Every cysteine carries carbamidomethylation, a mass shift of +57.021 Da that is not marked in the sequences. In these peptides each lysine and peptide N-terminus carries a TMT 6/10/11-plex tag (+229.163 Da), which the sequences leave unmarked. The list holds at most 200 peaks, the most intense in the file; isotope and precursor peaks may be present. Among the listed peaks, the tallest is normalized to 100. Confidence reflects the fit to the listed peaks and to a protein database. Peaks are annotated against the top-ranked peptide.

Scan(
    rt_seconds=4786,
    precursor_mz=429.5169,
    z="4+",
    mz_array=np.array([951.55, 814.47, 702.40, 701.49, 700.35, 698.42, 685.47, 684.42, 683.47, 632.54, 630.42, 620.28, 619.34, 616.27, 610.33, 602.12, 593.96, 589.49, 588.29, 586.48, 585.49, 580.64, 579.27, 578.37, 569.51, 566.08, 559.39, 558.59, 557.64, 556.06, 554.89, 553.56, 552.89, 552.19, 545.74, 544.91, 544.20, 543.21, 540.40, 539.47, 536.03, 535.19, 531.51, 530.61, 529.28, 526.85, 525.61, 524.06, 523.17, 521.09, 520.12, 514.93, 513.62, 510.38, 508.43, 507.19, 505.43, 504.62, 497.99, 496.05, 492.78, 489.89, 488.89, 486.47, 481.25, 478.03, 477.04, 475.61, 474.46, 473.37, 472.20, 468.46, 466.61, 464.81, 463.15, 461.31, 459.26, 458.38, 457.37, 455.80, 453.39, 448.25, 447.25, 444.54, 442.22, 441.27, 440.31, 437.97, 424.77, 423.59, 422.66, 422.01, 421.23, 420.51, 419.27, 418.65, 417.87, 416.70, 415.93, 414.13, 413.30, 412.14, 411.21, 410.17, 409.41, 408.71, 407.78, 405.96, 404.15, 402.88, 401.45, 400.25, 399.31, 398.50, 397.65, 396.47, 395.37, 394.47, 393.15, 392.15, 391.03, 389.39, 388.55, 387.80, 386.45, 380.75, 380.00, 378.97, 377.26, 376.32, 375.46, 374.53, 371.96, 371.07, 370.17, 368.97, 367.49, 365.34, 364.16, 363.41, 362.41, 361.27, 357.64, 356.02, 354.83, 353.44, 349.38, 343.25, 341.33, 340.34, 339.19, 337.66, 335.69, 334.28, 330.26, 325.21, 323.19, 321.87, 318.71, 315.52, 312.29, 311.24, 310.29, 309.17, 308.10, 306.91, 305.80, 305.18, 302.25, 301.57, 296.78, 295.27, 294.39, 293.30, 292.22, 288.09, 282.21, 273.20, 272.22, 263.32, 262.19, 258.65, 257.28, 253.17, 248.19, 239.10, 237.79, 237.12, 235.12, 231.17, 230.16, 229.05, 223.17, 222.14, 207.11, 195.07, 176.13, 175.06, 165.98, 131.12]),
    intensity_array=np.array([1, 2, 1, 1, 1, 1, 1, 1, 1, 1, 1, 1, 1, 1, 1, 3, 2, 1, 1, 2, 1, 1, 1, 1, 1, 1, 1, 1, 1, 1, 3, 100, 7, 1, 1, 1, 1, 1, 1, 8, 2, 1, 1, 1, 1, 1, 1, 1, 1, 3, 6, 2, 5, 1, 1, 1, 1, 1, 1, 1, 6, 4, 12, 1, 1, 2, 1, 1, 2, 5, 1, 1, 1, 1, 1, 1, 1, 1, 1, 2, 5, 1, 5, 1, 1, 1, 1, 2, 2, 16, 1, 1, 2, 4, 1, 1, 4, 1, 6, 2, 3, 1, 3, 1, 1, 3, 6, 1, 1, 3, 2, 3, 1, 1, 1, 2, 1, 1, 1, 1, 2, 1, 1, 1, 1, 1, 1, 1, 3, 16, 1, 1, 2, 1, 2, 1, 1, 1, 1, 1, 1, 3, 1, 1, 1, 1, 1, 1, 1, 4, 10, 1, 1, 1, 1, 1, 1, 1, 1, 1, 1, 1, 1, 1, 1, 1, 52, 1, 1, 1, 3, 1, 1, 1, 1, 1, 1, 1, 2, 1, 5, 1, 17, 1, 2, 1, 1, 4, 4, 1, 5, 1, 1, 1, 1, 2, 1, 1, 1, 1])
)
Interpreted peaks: 376.32: y1 +K, 257.28: y2^2 +H, 305.80: y3^2 +P, 488.89: b4^2, 553.56: b5^2 +E, 602.12: b6^2 +P
Candidate: FLKEEPHK
Reliability: 0.99
Molecular formula: C72[13C]12H134N15[15N]3O19 | Intensity explained: 40% | Bonds covered: 4 of 7 | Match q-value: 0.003 | Protein: Sickle tail protein homolog (KIAA1217, Q5T5P2) | Protein positions: 792-799

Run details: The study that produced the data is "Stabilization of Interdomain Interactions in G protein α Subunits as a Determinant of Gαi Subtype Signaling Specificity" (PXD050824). Organism of origin: Homo sapiens. For digestion, trypsin was used. Mass spectrometer Orbitrap Fusion, fragmentation CID. Low-resolution MS/MS; allow 0.5 m/z on fragment masses.